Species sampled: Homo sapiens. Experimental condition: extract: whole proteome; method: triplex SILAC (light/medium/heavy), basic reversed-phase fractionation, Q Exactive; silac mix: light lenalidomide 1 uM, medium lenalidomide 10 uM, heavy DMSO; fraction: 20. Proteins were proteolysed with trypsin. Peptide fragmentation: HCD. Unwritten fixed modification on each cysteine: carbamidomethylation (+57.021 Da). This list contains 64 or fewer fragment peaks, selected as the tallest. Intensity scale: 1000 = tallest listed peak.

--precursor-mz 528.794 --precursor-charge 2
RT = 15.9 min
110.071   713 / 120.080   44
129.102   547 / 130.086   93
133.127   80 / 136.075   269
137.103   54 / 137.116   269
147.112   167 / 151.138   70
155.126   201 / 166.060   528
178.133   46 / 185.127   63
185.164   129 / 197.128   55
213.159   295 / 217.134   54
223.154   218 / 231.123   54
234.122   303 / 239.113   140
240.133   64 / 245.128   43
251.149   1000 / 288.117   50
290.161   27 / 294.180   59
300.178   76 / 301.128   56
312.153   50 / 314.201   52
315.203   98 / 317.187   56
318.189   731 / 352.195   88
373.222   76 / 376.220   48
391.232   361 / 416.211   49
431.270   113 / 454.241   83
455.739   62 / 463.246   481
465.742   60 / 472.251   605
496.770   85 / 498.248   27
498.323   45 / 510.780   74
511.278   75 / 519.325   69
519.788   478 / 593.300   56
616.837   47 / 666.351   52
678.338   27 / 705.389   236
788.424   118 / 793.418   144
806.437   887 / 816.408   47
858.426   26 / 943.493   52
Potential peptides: {"LHTGEKPFK": 0.50, "IHTGEKPFK": 0.50}
Assigned peaks (top candidate): 110.07 [immonium H], 120.08 [immonium F], 129.10 [y(1)-H2O], 130.09 [y(1)-NH3], 147.11 [y(1)], 217.13 [internal PF-CO], 223.15 [a(2)], 239.11 [internal HT], 245.13 [internal PF], 251.15 [b(2)], 288.12 [internal TGE], 294.18 [y(2)], 352.20 [b(3)], 373.22 [y(3)-H2O], 391.23 [y(3)], 416.21 [internal TGEK], 455.74 [b(8)++], 463.25 [y(8)-H2O++], 472.25 [y(8)++], 519.33 [y(4)], 519.79 [p-H2O++], 666.35 [b(6)], 705.39 [y(6)], 788.42 [y(7)-H2O], 806.44 [y(7)], 943.49 [y(8)]